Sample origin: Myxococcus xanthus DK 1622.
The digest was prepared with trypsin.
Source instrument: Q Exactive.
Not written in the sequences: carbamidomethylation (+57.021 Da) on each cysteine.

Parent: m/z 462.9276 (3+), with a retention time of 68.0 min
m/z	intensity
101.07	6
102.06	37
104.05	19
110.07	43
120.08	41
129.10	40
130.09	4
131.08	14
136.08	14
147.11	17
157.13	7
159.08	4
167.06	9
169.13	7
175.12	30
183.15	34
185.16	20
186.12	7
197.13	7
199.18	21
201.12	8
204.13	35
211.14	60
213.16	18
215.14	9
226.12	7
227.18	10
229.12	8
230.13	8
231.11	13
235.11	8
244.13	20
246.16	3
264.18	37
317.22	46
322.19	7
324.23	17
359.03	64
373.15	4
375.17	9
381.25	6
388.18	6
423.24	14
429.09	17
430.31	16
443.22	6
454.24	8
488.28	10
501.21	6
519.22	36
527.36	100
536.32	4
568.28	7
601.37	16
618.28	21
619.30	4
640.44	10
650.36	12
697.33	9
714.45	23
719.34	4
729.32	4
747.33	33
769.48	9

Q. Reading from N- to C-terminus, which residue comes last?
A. K, lysine.

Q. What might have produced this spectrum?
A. KDSGMVEIPLLGK (near certain, 99%)

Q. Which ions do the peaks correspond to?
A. 102.06 immonium E | 104.05 immonium M | 129.10 y1-H2O+ | 130.09 y1-NH3+ | 147.11 y1+ | 186.12 y2-H2O+ | 204.13 y2+ | 226.12 b2-H2O+ | 244.13 b2+ | 264.18 y5++ | 317.22 y3+ | 324.23 int(IPL) | 375.17 int(SGMV) | 381.25 int(PLLG) | 388.18 b4+ | 501.21 b5-H2O+ | 519.22 b5+ | 527.36 y5+ | 640.44 y6+ | 719.34 a7+ | 729.32 b7-H2O+ | 747.33 b7+ | 769.48 y7+

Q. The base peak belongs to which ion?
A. m/z: 527.36 | Ion: y5+ | Description: the last 5 residues (PLLGK), charge 1+